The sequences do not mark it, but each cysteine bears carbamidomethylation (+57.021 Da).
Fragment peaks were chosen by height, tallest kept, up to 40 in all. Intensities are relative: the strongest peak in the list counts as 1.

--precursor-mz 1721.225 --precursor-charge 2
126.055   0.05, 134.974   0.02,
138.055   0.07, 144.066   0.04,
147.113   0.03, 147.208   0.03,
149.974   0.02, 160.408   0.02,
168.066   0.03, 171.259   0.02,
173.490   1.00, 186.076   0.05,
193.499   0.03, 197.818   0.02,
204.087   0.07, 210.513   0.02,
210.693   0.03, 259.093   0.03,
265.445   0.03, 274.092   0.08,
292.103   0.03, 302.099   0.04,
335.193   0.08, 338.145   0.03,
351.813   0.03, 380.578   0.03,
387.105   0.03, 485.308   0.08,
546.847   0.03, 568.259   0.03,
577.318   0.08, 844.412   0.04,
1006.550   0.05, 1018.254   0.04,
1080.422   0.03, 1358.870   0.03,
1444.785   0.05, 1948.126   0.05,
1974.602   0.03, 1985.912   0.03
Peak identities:
y1 +K	147.11
y3 +ST	335.19
y5 +EL	577.32
y13	1444.79
Putative peptide: EAEGTEEGGEEEDDEEM(+15.99)DPQTIDSLIELSTK
ID confidence: 60%
Competing matches: other (prob. 40%)
Precursor neutral mass: 3440.435 Da

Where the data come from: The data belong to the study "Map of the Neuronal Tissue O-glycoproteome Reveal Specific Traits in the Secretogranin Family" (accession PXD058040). organism=Homo sapiens. Sample conditions: strain: SH-SY5Y; material: conditioned culture medium (secretome); genotype: wild type; medium: serum-free RPMI. Digest: trypsin. The fragmentation method was HCD, and the measurements were made on Orbitrap Fusion.